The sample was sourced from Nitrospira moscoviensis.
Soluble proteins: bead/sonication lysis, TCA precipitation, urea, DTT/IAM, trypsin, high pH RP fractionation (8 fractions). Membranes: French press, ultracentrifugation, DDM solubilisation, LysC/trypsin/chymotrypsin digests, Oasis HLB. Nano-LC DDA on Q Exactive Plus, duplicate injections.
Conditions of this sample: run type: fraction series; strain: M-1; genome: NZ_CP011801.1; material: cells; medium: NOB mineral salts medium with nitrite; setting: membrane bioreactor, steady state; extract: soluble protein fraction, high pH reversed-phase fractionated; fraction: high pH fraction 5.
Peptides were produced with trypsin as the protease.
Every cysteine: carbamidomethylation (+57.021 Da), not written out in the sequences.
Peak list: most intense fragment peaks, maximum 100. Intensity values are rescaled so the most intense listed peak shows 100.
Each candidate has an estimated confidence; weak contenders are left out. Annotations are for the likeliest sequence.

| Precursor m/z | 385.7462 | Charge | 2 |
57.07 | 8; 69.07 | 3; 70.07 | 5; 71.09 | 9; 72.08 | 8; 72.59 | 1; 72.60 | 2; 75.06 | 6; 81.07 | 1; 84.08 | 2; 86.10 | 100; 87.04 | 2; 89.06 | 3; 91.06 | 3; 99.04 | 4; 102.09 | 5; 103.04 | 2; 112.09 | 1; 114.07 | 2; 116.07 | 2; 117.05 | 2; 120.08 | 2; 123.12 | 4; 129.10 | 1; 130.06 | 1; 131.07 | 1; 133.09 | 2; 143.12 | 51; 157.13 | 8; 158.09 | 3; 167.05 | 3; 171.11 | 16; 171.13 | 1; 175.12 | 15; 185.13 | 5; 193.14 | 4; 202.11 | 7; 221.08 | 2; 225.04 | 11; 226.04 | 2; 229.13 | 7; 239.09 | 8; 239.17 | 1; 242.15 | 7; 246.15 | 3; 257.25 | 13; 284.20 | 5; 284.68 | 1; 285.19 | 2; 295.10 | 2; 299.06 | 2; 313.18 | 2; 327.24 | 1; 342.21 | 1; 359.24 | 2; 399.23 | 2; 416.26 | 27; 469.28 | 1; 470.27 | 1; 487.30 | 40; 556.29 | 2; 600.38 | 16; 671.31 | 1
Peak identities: 86.10 imm(L/I), 112.09 imm(R-NH3), 143.12 a2, 157.13 int(IA-CO), 158.09 y1-NH3, 171.11 b2, 175.12 y1, 185.13 int(IA), 229.13 y2-NH3, 242.15 int(IAG), 246.15 y2, 284.20 b3, 313.18 int(AGLA), 342.21 y3-NH3, 359.24 y3, 399.23 y4-NH3, 416.26 y4, 470.27 y5-NH3, 487.30 y5, 600.38 y6
Assignment: GIIAGLAR 0.99
Mods: none; Backbone bonds with an ion: 6 of 7; Neutral mass: 769.478 Da